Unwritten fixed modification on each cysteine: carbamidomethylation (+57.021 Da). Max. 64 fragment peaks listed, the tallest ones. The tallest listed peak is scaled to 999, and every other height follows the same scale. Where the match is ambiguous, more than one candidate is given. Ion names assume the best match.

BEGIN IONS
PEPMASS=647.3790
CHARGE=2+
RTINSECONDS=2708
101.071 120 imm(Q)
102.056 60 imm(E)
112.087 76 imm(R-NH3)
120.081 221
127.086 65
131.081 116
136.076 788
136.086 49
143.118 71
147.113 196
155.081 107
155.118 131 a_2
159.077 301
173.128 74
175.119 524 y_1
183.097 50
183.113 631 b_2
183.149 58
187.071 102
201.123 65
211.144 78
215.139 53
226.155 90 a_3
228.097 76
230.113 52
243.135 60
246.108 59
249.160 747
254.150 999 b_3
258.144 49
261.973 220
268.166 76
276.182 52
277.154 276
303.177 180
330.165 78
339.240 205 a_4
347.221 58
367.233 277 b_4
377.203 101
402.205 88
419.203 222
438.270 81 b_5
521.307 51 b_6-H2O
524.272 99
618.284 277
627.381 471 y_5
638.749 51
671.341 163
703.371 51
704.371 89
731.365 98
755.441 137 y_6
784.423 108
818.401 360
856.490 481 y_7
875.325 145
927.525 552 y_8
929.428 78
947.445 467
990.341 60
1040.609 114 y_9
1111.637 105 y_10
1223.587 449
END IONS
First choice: (+26.02)-VGALATQPLLER, probability 85%
Theoretical neutral mass: 1292.7452 Da; Precursor error: -1.4 ppm; Intensity explained: 41%; Bonds covered: 7 of 11; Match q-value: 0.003; Neutral mass: 1292.743 Da; Residues the ladder does not order: V1-G2, P8-E11

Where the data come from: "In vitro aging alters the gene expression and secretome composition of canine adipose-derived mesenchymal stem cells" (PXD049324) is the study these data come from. Derived from Canis lupus familiaris. Sample conditions: strain: adipose-derived mesenchymal stem cells; material: secretome (conditioned culture medium); health: healthy donor; medium: serum-free DMEM low glucose, 48 h; extract: TCA/deoxycholate protein precipitation, trypsin digest. Proteolytic enzyme: trypsin. The mass spectrometer used for acquisition was Q Exactive Plus.